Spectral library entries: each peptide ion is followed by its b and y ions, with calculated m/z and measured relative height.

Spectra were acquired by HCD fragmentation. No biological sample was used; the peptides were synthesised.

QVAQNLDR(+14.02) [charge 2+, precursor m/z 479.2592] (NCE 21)
189.135 <16> "y1"
228.134 <34> "b2"
299.171 <14> "b3"
304.162 <22> "y2"
330.177 <21> "y5^2+"
365.696 <42> "y6^2+"
417.246 <19> "y3"
531.289 <80> "y4"
659.347 <27> "y5"
730.384 <100> "y6"
829.453 <3> "y7"

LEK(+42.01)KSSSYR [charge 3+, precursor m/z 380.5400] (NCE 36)
175.119 <28> "y1"
338.182 <8> "y2"
364.190 <5> "y6^2+"
425.214 <17> "y3"
449.243 <12> "y7^2+"
512.246 <29> "y4"
599.278 <100> "y5"
727.373 <60> "y6"

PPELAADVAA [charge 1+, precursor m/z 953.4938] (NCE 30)
195.113 <5> "b2"
324.155 <34> "b3"
437.239 <31> "b4"
508.277 <39> "b5"
579.314 <33> "b6"
694.341 <100> "b7"
793.409 <35> "b8"
856.441 <5> "y9"
864.446 <23> "b9"

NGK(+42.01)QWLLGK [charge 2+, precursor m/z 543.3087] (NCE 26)
147.113 <38> "y1"
204.134 <95> "y2"
317.218 <57> "y3"
342.177 <46> "b3"
430.302 <22> "y4"
457.777 <8> "y7^2+"
486.287 <26> "y8^2+"
616.382 <50> "y5"
744.440 <100> "y6"
769.399 <7> "b6"
882.483 <8> "b7"
914.546 <11> "y7"
971.567 <7> "y8"

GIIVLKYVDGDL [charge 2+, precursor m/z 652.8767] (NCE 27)
132.102 <40> "y1"
171.113 <44> "b2"
247.129 <26> "y2"
284.197 <100> "b3"
304.150 <8> "y3"
383.265 <50> "b4"
419.177 <11> "y4"
496.349 <20> "b5"
518.246 <6> "y5"
681.309 <13> "y6"
787.508 <13> "b7"
809.404 <56> "y7"
886.576 <23> "b8"
922.488 <99> "y8"
1001.603 <14> "b9"
1021.556 <72> "y9"
1058.625 <7> "b10"
1134.641 <25> "y10"
1173.651 <29> "b11"

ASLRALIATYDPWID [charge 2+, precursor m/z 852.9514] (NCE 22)
247.129 <28> "y2"
428.262 <3> "b4"
433.208 <3> "y3"
530.261 <76> "y4"
588.325 <10> "b11^2+"
612.383 <15> "b6"
636.851 <45> "b12^2+"
645.288 <27> "y5"
725.467 <46> "b7"
729.891 <79> "b13^2+"
786.433 <72> "b14^2+"
796.504 <28> "b8"
808.351 <9> "y6"
897.552 <22> "b9"
909.399 <11> "y7"
980.436 <18> "y8"
1060.615 <35> "b10"
1093.520 <4> "y9"
1175.642 <100> "b11"
1272.695 <5> "b12"
1458.774 <24> "b13"

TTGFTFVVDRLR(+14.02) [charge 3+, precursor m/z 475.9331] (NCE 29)
203.103 <8> "b2"
229.664 <4> "y3^2+"
386.245 <2> "y6^2+"
458.320 <5> "y3"
459.780 <7> "y7^2+"
510.303 <17> "y8^2+"
583.838 <13> "y9^2+"
612.348 <100> "y10^2+"
662.872 <26> "y11^2+"

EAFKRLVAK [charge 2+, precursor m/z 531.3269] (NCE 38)
147.113 <100> "y1"
201.087 <37> "b2"
218.150 <94> "y2"
317.218 <11> "y3"
357.753 <6> "y6^2+"
430.302 <4> "y4"
431.287 <28> "y7^2+"
466.806 <36> "y8^2+"
586.404 <51> "y5"
632.352 <31> "b5"
714.498 <65> "y6"
745.436 <26> "b6"
844.504 <53> "b7"
861.567 <84> "y7"
915.541 <54> "b8"
932.604 <21> "y8"

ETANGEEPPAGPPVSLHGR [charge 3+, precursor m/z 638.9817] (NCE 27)
231.098 <2> "b2"
369.199 <2> "y3"
431.748 <18> "y8^2+"
460.259 <8> "y9^2+"
544.304 <9> "y11^2+"
569.315 <4> "y5"
592.830 <100> "y12^2+"
657.352 <6> "y13^2+"
731.284 <4> "b7"
750.384 <11> "y15^2+"
765.437 <11> "y7"
807.405 <7> "y16^2+"
842.924 <8> "y17^2+"
862.489 <9> "y8"
919.511 <6> "y9"
990.548 <3> "y10"
1053.448 <4> "b11"
1087.601 <5> "y11"